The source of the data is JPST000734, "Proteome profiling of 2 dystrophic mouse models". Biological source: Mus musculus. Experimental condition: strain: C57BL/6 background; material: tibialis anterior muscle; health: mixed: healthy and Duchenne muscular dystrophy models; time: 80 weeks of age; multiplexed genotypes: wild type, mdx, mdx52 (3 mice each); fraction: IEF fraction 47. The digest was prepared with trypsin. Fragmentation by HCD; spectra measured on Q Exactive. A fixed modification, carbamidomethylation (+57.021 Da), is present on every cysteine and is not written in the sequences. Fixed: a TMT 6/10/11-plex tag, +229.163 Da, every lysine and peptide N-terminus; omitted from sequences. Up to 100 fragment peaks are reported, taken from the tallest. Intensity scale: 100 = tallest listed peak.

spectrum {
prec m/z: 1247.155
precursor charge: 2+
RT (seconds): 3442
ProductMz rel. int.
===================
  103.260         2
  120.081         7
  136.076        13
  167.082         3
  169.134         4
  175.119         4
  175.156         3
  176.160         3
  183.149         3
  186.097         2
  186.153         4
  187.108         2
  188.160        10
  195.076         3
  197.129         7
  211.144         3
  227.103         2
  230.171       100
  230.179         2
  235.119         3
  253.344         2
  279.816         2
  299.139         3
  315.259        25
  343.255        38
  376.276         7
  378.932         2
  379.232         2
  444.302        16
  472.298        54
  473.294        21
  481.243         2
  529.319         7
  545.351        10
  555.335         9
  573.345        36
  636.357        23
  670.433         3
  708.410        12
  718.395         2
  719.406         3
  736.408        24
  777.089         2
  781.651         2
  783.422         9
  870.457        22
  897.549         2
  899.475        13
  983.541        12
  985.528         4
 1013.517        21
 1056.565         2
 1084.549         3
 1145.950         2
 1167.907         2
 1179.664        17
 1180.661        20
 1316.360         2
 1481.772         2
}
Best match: LETYYNATEPVISFYD[-18.0106]K
Estimated probability: 90%
Chemical formula: C112[13C]8H175N21[15N]2O34
Calculated monoisotopic mass: 2492.2881 Da
Backbone bonds with an ion: 14 of 16
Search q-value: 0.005
Taxon: Mus musculus
Explained peaks: 120.081 = F immonium, 136.076 = Y immonium, 169.134 = PV-28 internal, 197.129 = PV internal, 227.103 = EP internal, 230.171 = cleaved tag, 315.259 = a1, 343.255 = b1, 376.276 = y1, 444.302 = a2, 472.298 = b2, 473.294 = y2, 545.351 = a3, 555.335 = b3-18, 573.345 = b3, 636.357 = y3, 708.410 = a4, 718.395 = b4-18, 736.408 = b4, 783.422 = y4, 870.457 = y5, 899.475 = b5, 983.541 = y6, 1013.517 = b6, 1084.549 = b7, 1179.664 = y8, 1180.661 = y8 M+1